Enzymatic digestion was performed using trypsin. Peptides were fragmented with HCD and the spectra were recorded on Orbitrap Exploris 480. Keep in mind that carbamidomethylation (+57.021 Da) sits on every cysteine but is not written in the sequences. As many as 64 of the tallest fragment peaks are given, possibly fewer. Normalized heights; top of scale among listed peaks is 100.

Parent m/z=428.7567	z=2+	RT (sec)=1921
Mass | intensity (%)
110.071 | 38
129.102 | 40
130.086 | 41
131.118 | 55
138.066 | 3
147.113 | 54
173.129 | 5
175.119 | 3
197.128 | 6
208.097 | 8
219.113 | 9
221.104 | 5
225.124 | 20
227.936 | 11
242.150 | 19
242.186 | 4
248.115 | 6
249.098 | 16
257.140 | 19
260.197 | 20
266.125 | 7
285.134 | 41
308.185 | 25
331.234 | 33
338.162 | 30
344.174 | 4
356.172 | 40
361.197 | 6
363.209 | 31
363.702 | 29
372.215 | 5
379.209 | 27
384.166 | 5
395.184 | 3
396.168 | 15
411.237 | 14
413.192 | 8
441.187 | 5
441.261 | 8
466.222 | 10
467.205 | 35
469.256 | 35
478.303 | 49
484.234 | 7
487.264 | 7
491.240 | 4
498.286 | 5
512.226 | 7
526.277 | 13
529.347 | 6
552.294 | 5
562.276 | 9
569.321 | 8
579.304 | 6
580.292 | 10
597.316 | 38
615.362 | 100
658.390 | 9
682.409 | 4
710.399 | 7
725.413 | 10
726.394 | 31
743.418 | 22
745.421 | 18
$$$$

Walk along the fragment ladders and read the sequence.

At charge 2+, a precursor m/z of 428.7567 gives a neutral mass of 855.499 Da.

y series, C-terminal end first, starting from the mass of water plus a proton (19.018):
y1 147.113: +128.095 = K
y2 260.197: +113.084 = L/I
y3 331.234: +71.037 = A
y4 478.303: +147.069 = F
y5 615.362: +137.059 = H
y6 743.418: +128.056 = Q
The gap from the last y ion to the whole peptide (MH+) is 113.09, which corresponds to L/I

The b-ion series, read from the N-terminus, with a start of 1.007 (one proton):
b2 242.150: +241.143 = tentatively L/I + Q, order unknown
b3 379.209: +137.059 = H
b4 526.277: +147.068 = F
b5 597.316: +71.039 = A
b6 710.399: +113.083 = L/I
What is left from the last b ion to MH+ less water: 128.10 = K

The match is LQHFALK (calculated mass 855.497 Da). The steps do not tell L from I, so the letters chosen there are not shown by the ladders.

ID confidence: very strong, 99%
Marked peaks:
* 615.362 = y5
* 147.113 = y1
* 478.303 = y4
* 130.086 = y1-NH3
* 285.134 = HF internal
* 129.102 = y1-H2O
* 356.172 = HFA internal
* 597.316 = b5
* 110.071 = Imm-H
* 469.256 = HFAL internal
* 331.234 = y3
* 726.394 = y6-NH3
* 363.702 = y6-NH3^2
* 379.209 = b3
* 308.185 = y5^2
* 743.418 = y6
* 225.124 = b2-NH3
* 260.197 = y2
* 257.140 = HF-CO internal
* 242.150 = b2
* 526.277 = b4
* 580.292 = b5-NH3
* 219.113 = FA internal
* 413.192 = QHF internal
* 569.321 = a5
* 710.399 = b6
* 484.234 = QHFA internal
* 266.125 = QH internal
* 579.304 = b5-H2O
* 361.197 = b3-H2O
* 372.215 = y6^2
* 498.286 = a4
* 242.186 = y2-H2O